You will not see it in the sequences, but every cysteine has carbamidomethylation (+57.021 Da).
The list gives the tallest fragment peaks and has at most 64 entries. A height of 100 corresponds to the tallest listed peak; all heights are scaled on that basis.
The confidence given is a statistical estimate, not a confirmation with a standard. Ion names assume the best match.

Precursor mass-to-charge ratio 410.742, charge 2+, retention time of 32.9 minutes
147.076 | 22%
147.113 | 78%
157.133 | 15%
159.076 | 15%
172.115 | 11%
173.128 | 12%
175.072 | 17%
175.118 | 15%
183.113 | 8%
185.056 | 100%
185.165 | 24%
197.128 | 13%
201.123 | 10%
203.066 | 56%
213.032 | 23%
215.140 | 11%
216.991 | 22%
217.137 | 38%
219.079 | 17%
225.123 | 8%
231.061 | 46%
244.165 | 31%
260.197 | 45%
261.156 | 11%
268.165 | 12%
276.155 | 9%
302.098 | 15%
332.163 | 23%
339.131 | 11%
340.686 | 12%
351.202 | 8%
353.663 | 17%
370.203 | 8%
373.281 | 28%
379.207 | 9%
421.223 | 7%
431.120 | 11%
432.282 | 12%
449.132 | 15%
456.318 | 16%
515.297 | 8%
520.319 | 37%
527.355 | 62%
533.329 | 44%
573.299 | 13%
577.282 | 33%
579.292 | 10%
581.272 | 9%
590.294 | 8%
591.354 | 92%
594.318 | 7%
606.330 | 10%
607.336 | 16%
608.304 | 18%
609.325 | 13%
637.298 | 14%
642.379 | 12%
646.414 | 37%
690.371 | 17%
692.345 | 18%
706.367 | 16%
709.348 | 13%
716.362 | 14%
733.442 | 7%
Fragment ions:
y1 +K	147.113
y2 +I	260.197
y4 +AT	432.282
y5 +T	533.329
y6 +L	646.414
y7 +S	733.442
b2 +SS	175.072
a2	147.076
Assignment: SSLTATIK, 55%; SSISSVLK, 45%
Another sequence also explains some of the peaks.
Measured neutral mass: 819.469 Da
Looks chimeric with: DDAM(+15.99)LLK (2+, m/z 411.21): b2 231.061, b3 302.098, y3 373.281, b4 449.132, y4 520.319, y5 591.354

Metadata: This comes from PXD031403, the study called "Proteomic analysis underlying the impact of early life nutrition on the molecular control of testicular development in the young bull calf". Sample species: Bos taurus. The sample: material: testes parenchyma. Digestion enzyme: trypsin. Acquired on Q Exactive with HCD.